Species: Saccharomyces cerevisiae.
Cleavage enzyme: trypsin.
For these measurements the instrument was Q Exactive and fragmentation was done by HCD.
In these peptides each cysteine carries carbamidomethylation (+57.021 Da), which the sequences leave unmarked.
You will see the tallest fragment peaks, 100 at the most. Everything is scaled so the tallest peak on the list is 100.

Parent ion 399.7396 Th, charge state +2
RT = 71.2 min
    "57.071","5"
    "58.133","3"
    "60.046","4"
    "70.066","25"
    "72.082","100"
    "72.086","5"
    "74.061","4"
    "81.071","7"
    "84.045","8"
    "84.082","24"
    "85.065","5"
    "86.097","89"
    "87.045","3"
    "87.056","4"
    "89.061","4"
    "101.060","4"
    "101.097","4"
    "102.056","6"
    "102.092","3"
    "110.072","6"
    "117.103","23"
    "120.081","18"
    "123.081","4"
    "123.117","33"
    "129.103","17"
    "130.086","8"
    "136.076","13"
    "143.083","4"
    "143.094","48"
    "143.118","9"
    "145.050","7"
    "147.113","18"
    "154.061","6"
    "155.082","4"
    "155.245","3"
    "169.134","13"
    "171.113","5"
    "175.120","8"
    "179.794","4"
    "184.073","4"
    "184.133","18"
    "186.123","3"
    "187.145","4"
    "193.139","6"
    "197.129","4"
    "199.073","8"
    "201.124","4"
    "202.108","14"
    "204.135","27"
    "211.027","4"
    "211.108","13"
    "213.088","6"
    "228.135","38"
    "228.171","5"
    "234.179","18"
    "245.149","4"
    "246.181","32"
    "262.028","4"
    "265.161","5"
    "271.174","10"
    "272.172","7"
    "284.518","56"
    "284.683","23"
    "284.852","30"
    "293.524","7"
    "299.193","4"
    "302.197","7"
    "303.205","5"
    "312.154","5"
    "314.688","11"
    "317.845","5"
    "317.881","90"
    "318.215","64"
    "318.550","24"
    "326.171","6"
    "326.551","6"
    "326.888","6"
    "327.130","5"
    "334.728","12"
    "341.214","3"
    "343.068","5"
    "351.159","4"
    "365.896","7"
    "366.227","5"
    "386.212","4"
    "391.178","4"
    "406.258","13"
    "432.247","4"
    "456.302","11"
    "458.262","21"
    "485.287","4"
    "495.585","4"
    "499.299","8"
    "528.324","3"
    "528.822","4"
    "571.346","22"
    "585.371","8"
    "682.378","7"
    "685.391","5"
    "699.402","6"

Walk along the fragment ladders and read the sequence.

Precursor m/z 399.7396, charge 2+, neutral mass 797.465 Da.

y ions: C-terminus first, starting mass water plus a proton (19.018):
y1 147.113: +128.095 = K
y2 246.181: +99.068 = V
y4 458.262: +212.081 = a gap that fits D + P (order open)
y5 571.346: +113.084 = L/I
y6 699.402: +128.056 = Q
Final y -> MH+: 99.07 = V

Here is the b series, read from the N-terminus and starting from a proton (1.007):
b2 228.135: +227.128 = a gap that fits A + R, or L/I + N, or Q + V (order open)
b3 341.214: +113.079 = L/I

These singly charged ions give only part of the sequence: VQL{212.081}VK. L stands for leucine or isoleucine, which have the same mass.

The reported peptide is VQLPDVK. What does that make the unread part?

212.081 Da is PD, whose residues add up to 212.080.
Its calculated mass is 797.465 Da, and the precursor gives 797.465.

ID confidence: 98%
Explained peaks: {"imm P": 70.066, "imm V": 72.082, "imm Q-NH3": 84.045, "imm K-NH3": 84.082, "imm L/I": 86.097, "y(1)-H2O+": 129.103, "y(1)-NH3+": 130.086, "y(1)+": 147.113, "b(2)-NH3+": 211.108, "b(2)+": 228.135, "y(2)-H2O+": 228.171, "y(2)+": 246.181, "internal-PDV": 312.154, "internal-LPD": 326.171, "b(3)+": 341.214, "y(4)+": 458.262, "y(5)+": 571.346, "y(6)-NH3+": 682.378, "y(6)+": 699.402}